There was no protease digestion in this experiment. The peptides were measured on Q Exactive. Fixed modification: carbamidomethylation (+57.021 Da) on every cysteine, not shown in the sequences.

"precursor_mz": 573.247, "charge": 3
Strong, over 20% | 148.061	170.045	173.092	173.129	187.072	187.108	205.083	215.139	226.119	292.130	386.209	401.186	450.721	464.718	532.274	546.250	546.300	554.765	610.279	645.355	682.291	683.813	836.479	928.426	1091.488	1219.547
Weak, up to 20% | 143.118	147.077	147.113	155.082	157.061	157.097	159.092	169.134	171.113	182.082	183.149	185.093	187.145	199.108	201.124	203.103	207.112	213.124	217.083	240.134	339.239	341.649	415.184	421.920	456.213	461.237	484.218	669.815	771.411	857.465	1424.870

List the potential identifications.
GDSERHFVYQFM(ox)GE (99%)

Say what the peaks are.
610.279 b10 2+ | 464.718 b8 2+ | 148.061 y1 | 682.291 b6 | 928.426 b8 | 546.250 b9 2+ | 1091.488 b9 | 205.083 y2 | 683.813 b11 2+ | 1219.547 b10 | 187.072 y2-H2O | 415.184 b7 2+ | 341.649 b6 2+